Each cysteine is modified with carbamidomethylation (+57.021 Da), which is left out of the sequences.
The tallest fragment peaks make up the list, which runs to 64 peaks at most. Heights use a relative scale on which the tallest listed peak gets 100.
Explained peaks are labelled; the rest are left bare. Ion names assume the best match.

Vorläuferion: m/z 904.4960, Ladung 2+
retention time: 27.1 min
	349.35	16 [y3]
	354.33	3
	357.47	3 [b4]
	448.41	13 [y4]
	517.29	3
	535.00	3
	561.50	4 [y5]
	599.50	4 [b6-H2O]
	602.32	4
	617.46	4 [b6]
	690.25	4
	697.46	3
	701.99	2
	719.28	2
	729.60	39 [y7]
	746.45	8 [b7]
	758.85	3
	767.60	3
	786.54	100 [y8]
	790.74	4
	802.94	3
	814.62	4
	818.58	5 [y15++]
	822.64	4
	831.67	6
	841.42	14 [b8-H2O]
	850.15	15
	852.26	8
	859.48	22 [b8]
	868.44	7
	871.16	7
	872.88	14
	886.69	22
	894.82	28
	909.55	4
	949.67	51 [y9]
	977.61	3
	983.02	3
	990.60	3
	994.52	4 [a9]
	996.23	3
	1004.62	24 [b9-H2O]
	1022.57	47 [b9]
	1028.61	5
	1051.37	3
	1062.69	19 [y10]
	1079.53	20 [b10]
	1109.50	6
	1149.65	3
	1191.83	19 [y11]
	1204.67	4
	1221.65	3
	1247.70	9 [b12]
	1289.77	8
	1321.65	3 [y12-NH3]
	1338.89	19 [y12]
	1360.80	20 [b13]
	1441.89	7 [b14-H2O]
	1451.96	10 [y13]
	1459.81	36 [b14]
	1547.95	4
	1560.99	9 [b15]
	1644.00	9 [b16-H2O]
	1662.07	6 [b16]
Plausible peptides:
1. TALALM(ox)ELYGPALVTTK | 0.99
Elemental formula: C82H138N18O25S
Precursor mass error: -1.5 ppm
Explained intensity: 72%
Bonds covered: 13 of 16
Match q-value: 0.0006
Observed mass: 1806.977 Da

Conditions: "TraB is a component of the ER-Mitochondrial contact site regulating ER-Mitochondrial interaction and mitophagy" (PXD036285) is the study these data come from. The sample was taken from Arabidopsis thaliana. Arabidopsis PSB-D cell culture expressing VAP27-1-GSrhino; tandem affinity purification with digitonin or Triton X-100, trypsin digestion, LC-MS/MS on LTQ Orbitrap Velos, label-free. The enzyme used for digestion was trypsin. What were the spectra measured on? LTQ Orbitrap Velos. Fragments were measured at unit resolution, so match them within 0.5 m/z.